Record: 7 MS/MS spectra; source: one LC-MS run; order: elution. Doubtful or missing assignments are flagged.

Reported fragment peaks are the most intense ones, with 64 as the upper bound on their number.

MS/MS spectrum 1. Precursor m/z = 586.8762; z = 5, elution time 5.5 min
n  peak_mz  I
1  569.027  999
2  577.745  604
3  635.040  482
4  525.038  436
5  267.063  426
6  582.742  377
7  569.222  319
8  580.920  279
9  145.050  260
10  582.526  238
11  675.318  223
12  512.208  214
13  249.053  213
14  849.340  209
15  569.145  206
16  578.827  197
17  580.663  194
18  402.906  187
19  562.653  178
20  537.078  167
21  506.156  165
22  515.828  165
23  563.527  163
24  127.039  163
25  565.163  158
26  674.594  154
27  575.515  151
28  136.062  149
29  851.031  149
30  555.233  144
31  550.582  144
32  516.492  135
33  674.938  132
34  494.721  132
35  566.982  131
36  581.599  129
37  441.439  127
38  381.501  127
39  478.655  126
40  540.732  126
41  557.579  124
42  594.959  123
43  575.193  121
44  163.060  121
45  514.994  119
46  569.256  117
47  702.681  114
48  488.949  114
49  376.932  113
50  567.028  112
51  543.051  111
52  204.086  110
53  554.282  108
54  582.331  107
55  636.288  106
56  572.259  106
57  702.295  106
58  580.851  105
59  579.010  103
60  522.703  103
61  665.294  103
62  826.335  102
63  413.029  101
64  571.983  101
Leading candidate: none found
Precursor neutral mass: 2929.345 Da

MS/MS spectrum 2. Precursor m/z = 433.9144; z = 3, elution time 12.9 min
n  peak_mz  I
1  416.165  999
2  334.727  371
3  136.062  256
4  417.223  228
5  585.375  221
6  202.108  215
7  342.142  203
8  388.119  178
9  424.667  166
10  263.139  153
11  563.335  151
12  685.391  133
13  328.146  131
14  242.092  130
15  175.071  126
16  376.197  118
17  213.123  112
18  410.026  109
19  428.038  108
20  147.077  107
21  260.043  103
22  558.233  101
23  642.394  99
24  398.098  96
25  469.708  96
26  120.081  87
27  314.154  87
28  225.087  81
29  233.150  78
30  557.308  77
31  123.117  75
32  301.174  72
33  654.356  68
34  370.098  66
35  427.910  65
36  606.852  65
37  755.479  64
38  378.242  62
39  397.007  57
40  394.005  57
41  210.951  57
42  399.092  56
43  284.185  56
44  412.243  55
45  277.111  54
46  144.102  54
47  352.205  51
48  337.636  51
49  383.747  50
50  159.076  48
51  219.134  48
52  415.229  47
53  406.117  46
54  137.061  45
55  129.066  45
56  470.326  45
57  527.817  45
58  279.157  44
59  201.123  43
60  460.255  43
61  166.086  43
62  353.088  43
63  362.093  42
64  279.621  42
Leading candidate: no reliable match
Precursor neutral mass: 1298.721 Da

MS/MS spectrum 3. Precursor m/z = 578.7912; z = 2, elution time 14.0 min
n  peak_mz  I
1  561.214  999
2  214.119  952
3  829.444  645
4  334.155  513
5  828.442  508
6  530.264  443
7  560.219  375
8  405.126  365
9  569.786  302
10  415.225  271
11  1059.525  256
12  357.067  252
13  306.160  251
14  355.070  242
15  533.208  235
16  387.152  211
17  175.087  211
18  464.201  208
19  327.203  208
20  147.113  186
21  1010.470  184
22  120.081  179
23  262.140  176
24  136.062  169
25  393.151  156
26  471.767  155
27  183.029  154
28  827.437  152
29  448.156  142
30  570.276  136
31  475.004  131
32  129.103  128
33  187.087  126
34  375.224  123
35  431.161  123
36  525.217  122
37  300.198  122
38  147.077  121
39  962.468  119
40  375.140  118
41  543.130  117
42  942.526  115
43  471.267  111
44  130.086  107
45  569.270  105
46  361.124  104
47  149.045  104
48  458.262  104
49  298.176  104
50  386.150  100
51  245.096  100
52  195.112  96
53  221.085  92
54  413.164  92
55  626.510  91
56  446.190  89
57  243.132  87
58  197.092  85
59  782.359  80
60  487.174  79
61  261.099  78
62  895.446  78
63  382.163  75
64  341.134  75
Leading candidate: PPSEELELDK
Estimated confidence: highly likely
Source protein: tRNA methyltransferase 10 homolog C (TRMT10C, Q7L0Y3)
Protein positions: 56-65
Precursor neutral mass: 1155.568 Da
Matched peaks: 129.103 is y1-H2O, 130.086 is y1-NH3, 147.113 is y1, 195.112 is b2, 262.140 is y2, 375.224 is y3, 530.264 is y9²⁺, 569.786 is parent-H2O²⁺, 570.276 is parent-NH3²⁺, 782.359 is b7, 895.446 is b8, 962.468 is y8, 1010.470 is b9, 1059.525 is y9

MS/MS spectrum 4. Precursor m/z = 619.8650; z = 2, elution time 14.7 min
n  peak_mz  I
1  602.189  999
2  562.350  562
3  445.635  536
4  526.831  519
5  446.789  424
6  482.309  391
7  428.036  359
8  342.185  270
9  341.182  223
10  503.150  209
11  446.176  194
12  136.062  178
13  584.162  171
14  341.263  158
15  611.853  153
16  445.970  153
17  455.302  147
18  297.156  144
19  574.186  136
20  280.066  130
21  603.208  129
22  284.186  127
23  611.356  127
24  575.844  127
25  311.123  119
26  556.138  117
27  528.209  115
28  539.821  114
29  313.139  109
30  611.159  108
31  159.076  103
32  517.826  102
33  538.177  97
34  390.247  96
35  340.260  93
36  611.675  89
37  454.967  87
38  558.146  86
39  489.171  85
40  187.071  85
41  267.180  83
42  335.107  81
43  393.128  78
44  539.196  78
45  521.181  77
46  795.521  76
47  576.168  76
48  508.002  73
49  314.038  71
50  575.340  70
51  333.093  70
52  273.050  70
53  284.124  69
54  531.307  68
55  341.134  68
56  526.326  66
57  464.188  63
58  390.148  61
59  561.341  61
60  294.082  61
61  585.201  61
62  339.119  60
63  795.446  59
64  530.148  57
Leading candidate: unassigned
Precursor neutral mass: 1237.715 Da

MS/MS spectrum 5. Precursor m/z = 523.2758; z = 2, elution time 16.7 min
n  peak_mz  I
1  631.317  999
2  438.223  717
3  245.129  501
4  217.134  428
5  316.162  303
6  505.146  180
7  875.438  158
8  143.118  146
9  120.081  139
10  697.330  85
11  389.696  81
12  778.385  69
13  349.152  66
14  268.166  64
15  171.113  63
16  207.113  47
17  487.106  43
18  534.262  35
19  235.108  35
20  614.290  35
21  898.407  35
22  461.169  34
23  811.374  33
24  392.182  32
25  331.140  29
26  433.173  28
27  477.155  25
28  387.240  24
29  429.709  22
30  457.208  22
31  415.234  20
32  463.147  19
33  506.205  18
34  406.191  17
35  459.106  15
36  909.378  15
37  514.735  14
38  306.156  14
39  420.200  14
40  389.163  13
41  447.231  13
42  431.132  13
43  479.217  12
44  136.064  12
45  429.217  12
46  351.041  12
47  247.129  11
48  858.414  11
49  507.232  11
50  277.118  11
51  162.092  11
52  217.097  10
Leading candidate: GIPFPSGRTN
Estimated confidence: highly likely
Source protein: N-sulphoglucosamine sulphohydrolase (SGSH, P51688)
Protein positions: 275-284
Precursor neutral mass: 1044.537 Da
Matched peaks: 120.081 is imm(F), 143.118 is a2, 171.113 is b2, 217.134 is int. PF-CO, 245.129 is int. PF, 268.166 is b3, 316.162 is y6²⁺, 387.240 is a4, 389.696 is y7²⁺, 415.234 is b4, 429.217 is y4-H2O, 429.709 is y8-NH3²⁺, 438.223 is y8²⁺, 447.231 is y4, 534.262 is y5, 614.290 is y6-NH3, 631.317 is y6, 778.385 is y7, 858.414 is y8-NH3, 875.438 is y8

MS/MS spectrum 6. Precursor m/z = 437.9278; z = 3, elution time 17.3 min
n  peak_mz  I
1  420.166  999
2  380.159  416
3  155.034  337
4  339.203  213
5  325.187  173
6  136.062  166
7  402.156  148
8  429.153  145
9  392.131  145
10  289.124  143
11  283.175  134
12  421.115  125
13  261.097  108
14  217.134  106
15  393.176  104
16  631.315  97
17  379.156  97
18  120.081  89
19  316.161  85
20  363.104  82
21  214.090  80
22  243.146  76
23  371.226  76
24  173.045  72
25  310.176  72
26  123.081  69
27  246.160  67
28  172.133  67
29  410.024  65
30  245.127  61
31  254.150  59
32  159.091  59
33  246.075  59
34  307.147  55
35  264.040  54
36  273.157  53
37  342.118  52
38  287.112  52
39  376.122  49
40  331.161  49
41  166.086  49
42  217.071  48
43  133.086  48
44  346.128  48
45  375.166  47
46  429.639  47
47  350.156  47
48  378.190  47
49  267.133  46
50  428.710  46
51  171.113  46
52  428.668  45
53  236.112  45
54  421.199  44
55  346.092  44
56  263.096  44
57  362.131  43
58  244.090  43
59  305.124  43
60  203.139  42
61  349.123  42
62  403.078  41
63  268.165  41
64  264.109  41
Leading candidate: not identified
Precursor neutral mass: 1310.762 Da

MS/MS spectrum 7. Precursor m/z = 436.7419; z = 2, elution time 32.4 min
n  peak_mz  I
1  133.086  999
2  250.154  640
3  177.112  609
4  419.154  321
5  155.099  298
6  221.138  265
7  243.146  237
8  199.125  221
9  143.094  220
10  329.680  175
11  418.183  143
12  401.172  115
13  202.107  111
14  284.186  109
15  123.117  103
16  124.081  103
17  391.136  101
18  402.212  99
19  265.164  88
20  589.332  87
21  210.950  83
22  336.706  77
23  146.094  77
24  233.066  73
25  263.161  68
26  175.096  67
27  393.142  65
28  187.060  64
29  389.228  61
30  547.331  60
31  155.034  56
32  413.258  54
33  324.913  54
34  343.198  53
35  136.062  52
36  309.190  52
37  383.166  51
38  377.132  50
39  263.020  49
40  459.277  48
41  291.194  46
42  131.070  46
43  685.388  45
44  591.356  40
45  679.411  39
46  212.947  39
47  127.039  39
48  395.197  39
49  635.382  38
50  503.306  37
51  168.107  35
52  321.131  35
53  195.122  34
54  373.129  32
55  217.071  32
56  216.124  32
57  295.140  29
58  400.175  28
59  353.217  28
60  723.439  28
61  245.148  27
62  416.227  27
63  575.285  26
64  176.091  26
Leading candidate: unidentified
Precursor neutral mass: 871.469 Da

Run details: Origin (species): Homo sapiens. Recorded for this sample: strain: A375; material: melanoma cells; extract: MHC class I immunopeptides (mild acid elution); method: Orbitrap Astral, data dependent acquisition. No enzymatic digestion preceded the measurement of these peptides. Fragmentation = HCD.